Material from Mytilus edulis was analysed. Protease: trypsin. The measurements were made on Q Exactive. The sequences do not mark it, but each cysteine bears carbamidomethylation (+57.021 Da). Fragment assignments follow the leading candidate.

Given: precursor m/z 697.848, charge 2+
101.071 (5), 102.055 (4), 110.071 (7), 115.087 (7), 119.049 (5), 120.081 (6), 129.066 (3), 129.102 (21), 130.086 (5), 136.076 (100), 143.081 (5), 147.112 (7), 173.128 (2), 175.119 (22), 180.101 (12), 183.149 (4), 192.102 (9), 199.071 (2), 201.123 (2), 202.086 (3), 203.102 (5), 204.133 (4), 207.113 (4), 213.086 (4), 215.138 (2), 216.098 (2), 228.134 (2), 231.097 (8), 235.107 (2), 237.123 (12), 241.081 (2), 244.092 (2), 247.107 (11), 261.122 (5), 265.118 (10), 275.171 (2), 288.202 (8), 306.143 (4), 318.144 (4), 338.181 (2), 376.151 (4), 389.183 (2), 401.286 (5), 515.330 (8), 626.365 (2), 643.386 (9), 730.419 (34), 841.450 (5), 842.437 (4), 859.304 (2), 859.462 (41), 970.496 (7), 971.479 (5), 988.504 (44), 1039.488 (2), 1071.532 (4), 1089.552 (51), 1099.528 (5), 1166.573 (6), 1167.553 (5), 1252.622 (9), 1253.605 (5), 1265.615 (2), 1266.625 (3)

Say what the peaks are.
{"175.119": "y1", "288.202": "y2", "401.286": "y3", "515.330": "y4", "643.386": "y5", "730.419": "y6", "859.462": "y7", "988.504": "y8", "1089.552": "y9", "1252.622": "y10", "143.081": "b2", "306.143": "b3", "626.365": "y5-NH3", "841.450": "y7-H2O", "842.437": "y7-NH3", "970.496": "y8-H2O", "971.479": "y8-NH3", "1071.532": "y9-H2O", "389.183": "b4-H2O", "115.087": "a2", "203.102": "int TE-CO", "207.113": "int AY-CO", "213.086": "int TE-H2O", "216.098": "int SQ", "228.134": "int NL", "231.097": "int TE", "235.107": "int AY", "237.123": "int YT-CO", "247.107": "int YT-H2O", "265.118": "int YT", "101.071": "Q immonium", "102.055": "E immonium", "136.076": "Y immonium"}

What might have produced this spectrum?
AAYTEESQNLIR
Assignment confidence: confident

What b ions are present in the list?
b2 and b3.

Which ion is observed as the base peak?
That peak, m/z 136.076, is Y immonium: the immonium ion of tyrosine.